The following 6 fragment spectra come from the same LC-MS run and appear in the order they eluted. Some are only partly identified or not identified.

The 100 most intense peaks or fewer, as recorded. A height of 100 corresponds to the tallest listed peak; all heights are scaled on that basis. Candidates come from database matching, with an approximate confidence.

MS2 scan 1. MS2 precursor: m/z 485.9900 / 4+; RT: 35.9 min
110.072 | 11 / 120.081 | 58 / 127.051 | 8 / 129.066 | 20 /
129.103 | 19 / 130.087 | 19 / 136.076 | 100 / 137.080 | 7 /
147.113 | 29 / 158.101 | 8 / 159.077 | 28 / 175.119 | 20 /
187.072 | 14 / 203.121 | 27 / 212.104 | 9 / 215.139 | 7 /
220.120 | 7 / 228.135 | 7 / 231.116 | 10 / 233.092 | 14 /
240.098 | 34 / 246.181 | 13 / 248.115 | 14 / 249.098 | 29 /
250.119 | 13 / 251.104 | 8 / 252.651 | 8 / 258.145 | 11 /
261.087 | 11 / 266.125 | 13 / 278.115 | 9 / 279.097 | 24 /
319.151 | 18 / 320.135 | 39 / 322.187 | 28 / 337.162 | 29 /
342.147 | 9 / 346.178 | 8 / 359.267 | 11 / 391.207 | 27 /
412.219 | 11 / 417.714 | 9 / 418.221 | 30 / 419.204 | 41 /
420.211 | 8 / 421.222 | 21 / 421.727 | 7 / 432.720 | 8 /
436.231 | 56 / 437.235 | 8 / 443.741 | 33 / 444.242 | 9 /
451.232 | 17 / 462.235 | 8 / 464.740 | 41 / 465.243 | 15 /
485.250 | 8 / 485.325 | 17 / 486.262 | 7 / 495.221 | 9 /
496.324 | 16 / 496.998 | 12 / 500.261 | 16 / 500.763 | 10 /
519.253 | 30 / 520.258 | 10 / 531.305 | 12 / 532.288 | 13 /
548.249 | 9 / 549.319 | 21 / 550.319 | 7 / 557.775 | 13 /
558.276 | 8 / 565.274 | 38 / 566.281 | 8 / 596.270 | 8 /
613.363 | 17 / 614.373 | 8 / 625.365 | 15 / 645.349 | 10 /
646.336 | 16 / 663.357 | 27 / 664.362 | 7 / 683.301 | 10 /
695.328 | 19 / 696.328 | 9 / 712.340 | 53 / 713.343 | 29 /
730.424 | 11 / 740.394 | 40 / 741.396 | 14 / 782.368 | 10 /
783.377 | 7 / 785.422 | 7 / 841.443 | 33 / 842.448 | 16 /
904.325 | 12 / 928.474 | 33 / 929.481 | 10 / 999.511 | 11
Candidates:
#1 QHAVINYDASTDEHLVK via the M+1 peak (0.75)
#2 QHAVIN(deam)YDASTDEHLVK (0.15)
Labelled peaks, taking the likeliest candidate: 110.072 immonium H | 129.103 y1-18 | 130.087 y1-17 | 136.076 immonium Y | 137.080 immonium Y 13C | 147.113 y1 | 159.077 internal AS | 187.072 internal DA | 228.135 internal IN | 246.181 y2 | 248.115 b2-18 | 249.098 b2-17 | 250.119 internal NY-28 | 251.104 internal YD-28 | 266.125 b2 | 278.115 internal NY | 279.097 internal YD | 319.151 b3-18 | 320.135 b3-17 | 337.162 b3 | 359.267 y3 | 412.219 y7-18(2+) | 418.221 b4-18 | 419.204 b4-17 | 420.211 b4-17 13C | 421.222 y7(2+) | 421.727 y7(2+) 13C | 436.231 b4 | 437.235 b4 13C | 464.740 y8(2+) | 465.243 y8(2+) 13C | 495.221 internal DEHL | 496.324 y4 | 500.261 y9(2+) | 500.763 y9(2+) 13C | 531.305 b5-18 | 532.288 b5-17 | 549.319 b5 | 550.319 b5 13C | 557.775 y10(2+) | 558.276 y10(2+) 13C | 625.365 y5 | 645.349 b6-18 | 646.336 b6-17 | 663.357 b6 | 664.362 b6 13C | 740.394 y6 | 741.396 y6 13C | 841.443 y7 | 842.448 y7 13C | 928.474 y8 | 929.481 y8 13C | 999.511 y9

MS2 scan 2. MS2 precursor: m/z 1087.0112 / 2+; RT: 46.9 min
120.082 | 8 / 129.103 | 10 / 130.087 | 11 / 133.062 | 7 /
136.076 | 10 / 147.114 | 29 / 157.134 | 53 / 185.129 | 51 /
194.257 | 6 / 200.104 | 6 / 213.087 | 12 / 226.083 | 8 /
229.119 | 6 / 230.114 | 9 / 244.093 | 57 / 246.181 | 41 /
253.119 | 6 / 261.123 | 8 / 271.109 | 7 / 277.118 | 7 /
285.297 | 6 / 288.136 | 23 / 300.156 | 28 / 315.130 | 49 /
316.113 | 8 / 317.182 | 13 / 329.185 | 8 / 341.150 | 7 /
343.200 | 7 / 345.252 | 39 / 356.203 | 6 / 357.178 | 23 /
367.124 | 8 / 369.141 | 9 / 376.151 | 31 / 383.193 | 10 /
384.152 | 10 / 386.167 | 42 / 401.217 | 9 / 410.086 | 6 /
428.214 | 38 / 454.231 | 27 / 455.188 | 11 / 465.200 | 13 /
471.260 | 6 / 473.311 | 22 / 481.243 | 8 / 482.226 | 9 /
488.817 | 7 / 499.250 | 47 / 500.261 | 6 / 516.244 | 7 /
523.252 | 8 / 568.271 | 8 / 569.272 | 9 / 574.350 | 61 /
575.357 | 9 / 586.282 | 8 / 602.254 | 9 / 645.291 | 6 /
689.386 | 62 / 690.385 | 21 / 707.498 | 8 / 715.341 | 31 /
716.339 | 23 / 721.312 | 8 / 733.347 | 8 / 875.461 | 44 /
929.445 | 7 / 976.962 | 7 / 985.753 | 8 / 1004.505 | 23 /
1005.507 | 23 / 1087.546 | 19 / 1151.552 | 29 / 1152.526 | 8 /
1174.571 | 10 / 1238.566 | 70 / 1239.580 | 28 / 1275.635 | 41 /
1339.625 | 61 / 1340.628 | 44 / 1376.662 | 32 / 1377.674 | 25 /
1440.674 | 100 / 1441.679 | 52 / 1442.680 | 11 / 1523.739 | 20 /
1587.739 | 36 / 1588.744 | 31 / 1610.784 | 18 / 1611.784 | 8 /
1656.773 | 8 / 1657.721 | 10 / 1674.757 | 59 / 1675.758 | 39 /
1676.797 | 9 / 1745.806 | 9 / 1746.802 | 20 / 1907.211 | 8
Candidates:
#1 AIDQASFTTSM(ox)EWDTQVVK (0.99)
Labelled peaks: 120.082 immonium F | 129.103 y1-18 | 130.087 y1-17 | 147.114 y1 | 157.134 a2 | 185.129 b2 | 200.104 internal QA | 229.119 internal ID | 230.114 internal TQ | 244.093 internal DQ | 246.181 y2 | 300.156 b3 | 315.130 internal DQA | 329.185 internal TQV | 345.252 y3 | 357.178 internal IDQ | 428.214 b4 | 471.260 a5 | 473.311 y4 | 481.243 b5-18 | 482.226 b5-17 | 499.250 b5 | 568.271 b6-18 | 574.350 y5 | 575.357 y5 13C | 586.282 b6 | 689.386 y6 | 690.385 y6 13C | 715.341 b7-18 | 716.339 b7-18 13C | 733.347 b7 | 875.461 y7 | 1004.505 y8 | 1005.507 y8 13C | 1087.546 y9-64 | 1151.552 y9 | 1174.571 y10-64 | 1238.566 y10 | 1339.625 y11 | 1340.628 y11 13C | 1376.662 y12-64 | 1377.674 y12-64 13C | 1440.674 y12 | 1441.679 y12 13C | 1442.680 y12 13C2 | 1523.739 y13-64 | 1587.739 y13 | 1588.744 y13 13C | 1656.773 y14-18 | 1657.721 y14-17 | 1674.757 y14 | 1675.758 y14 13C | 1745.806 y15 | 1746.802 y15 13C

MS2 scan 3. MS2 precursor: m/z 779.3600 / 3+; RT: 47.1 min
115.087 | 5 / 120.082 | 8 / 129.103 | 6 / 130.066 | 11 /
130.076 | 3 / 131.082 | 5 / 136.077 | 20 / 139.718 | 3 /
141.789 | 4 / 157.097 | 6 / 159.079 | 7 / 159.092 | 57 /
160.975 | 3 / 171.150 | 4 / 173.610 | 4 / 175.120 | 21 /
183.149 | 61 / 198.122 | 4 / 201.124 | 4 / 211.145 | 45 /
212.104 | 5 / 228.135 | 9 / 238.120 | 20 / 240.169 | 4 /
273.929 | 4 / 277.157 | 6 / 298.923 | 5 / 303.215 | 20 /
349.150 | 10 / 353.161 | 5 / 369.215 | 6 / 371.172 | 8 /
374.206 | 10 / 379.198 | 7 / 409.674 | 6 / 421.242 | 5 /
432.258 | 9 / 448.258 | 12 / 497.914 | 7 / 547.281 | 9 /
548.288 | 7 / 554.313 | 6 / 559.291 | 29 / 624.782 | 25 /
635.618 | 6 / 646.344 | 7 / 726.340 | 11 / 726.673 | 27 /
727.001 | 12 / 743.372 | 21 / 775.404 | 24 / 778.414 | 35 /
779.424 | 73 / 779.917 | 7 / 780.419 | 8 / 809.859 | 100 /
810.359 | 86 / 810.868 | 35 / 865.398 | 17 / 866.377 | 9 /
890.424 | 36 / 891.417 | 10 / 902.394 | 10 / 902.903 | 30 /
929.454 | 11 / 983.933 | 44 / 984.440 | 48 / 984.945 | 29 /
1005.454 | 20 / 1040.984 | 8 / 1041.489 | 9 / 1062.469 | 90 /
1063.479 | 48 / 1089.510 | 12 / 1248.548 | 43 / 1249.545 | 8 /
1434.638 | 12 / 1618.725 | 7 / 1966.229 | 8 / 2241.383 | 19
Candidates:
#1 GTPLYGQPSWWGDDEVDEKR via the M+1 peak (0.90)
Labelled peaks: 131.082 a2 | 136.077 immonium Y | 159.079 b2 | 159.092 immonium W | 175.120 y1 | 183.149 internal PL-28 | 211.145 internal PL | 228.135 a3 | 238.120 b3-18 | 277.157 internal LY | 303.215 y2 | 349.150 internal YGQ | 353.161 internal PSW-18 | 369.215 b4 | 371.172 internal PSW | 374.206 internal PLY | 379.198 y6-18(2+) | 432.258 y3 | 547.281 y4 | 548.288 y4 13C | 559.291 internal PLYGQ | 624.782 y10(2+) | 646.344 y5 | 726.340 y18(3+) | 726.673 y18(3+) 13C | 727.001 y18(3+) 13C2 | 775.404 y6 | 809.859 y13(2+) | 810.359 y13(2+) 13C | 890.424 y7 | 902.394 y15(2+) | 902.903 y15(2+) 13C | 983.933 y16(2+) | 984.440 y16(2+) 13C | 984.945 y16(2+) 13C2 | 1005.454 y8 | 1062.469 y9 | 1063.479 y9 13C | 1248.548 y10 | 1249.545 y10 13C | 1434.638 y11 | 1618.725 y13

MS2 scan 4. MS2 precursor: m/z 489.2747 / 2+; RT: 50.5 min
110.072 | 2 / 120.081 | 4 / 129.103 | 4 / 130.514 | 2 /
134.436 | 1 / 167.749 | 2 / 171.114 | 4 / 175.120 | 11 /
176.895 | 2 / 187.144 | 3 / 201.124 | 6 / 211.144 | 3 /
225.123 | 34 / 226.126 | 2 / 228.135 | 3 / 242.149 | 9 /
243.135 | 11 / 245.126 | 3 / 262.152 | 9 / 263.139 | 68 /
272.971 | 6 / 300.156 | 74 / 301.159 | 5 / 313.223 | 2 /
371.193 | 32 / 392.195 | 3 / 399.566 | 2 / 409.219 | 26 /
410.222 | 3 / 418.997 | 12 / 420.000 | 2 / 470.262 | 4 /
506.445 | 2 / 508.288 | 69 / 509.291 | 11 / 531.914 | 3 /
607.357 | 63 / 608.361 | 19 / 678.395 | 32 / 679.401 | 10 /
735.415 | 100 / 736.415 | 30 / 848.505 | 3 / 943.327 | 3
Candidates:
#1 (ac)-SLGAVVFSR (0.99)
Labelled peaks: 120.081 immonium F | 171.114 internal LG | 175.120 y1 | 225.123 b2-18 | 226.126 b2-18 13C | 228.135 internal GAV | 242.149 internal LGA | 243.135 b2 | 245.126 y2-17 | 262.152 y2 | 300.156 b3 | 301.159 b3 13C | 371.193 b4 | 392.195 y3-17 | 409.219 y3 | 410.222 y3 13C | 470.262 b5 | 508.288 y4 | 509.291 y4 13C | 607.357 y5 | 608.361 y5 13C | 678.395 y6 | 679.401 y6 13C | 735.415 y7 | 736.415 y7 13C | 848.505 y8

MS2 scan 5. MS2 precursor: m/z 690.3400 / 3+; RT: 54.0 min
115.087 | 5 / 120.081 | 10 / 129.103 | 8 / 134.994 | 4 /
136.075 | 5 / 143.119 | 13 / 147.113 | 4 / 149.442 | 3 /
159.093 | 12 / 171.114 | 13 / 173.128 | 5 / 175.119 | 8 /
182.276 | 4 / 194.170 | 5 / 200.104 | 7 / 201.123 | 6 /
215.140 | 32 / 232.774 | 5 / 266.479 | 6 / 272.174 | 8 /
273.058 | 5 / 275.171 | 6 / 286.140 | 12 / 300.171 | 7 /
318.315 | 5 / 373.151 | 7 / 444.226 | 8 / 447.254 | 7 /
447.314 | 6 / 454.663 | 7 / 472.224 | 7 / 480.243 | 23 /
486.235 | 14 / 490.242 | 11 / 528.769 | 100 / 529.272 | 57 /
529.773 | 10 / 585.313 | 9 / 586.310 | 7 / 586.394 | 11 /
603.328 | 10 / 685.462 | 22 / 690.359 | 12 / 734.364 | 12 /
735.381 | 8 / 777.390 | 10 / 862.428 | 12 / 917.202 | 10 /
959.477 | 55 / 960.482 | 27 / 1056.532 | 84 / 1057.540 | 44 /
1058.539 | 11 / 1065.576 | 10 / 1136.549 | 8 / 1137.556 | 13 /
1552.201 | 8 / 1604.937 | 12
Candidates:
#1 VADWLAQNNPPQMLWER via the M+1 peak (0.70)
#2 VADWLAQNN(deam)PPQMLWER (0.10)
Labelled peaks, taking the likeliest candidate: 143.119 a2 | 159.093 immonium W | 171.114 b2 | 175.119 y1 | 200.104 internal AQ | 272.174 internal WL-28 | 286.140 b3 | 300.171 internal WL | 373.151 internal ADW | 444.226 a4 | 472.224 b4 | 480.243 y7(2+) | 486.235 internal ADWL | 490.242 y3 | 528.769 y8(2+) | 529.272 y8(2+) 13C | 529.773 y8(2+) 13C2 | 585.313 b5 | 603.328 y4 | 734.364 y5 | 862.428 y6 | 959.477 y7 | 960.482 y7 13C | 1056.532 y8 | 1057.540 y8 13C | 1058.539 y8 13C2

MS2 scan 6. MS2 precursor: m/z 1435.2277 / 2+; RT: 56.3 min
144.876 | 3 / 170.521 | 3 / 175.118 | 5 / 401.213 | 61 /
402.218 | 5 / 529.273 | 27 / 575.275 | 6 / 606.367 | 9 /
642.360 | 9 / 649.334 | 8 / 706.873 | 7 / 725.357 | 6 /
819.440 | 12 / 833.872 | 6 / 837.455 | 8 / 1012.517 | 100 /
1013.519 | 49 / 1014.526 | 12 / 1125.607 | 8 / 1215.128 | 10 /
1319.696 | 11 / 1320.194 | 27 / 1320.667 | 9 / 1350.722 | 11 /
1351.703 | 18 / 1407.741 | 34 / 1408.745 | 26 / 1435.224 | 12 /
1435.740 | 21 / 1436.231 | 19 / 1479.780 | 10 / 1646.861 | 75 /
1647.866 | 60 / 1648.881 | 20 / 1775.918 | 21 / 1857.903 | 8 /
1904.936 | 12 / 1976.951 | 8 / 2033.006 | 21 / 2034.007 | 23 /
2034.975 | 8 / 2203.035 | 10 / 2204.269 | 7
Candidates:
#1 GSSPLGPAGLGAEEPAAGPQLPSWLQPER (0.99)
Labelled peaks: 175.118 y1 | 401.213 y3 | 402.218 y3 13C | 529.273 y4 | 642.360 y5 | 649.334 b8-18 | 819.440 b10-18 | 837.455 b10 | 1012.517 y8 | 1013.519 y8 13C | 1014.526 y8 13C2 | 1125.607 y9 | 1319.696 y26(2+) | 1320.194 y26(2+) 13C | 1320.667 b15 | 1350.722 y11 | 1407.741 y12 | 1408.745 y12 13C | 1435.224 parent(2+) | 1646.861 y15 | 1647.866 y15 13C | 1648.881 y15 13C2 | 1775.918 y16 | 1857.903 b21 | 1904.936 y17 | 2033.006 y19 | 2034.007 y19 13C

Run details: Sample organism: Homo sapiens. The digest was prepared with trypsin. Fragmentation method: HCD.